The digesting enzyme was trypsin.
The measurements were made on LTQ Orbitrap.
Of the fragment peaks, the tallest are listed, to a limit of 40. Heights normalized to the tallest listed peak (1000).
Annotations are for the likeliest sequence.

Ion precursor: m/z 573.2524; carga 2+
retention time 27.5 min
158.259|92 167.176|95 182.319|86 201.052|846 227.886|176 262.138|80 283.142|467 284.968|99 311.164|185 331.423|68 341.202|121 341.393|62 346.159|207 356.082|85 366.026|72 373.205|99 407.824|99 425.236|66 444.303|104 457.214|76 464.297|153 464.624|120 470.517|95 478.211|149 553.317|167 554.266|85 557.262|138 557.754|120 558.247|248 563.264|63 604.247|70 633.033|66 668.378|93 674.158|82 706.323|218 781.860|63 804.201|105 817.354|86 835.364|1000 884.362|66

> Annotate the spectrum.
y7 (835.364); a2 (283.142); y6 (706.323); y4 (478.211); y7-H2O (817.354); y2 (262.138); b7 (884.362)

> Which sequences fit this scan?
* FYQ(+0.98)EVTDDK, probability 0.99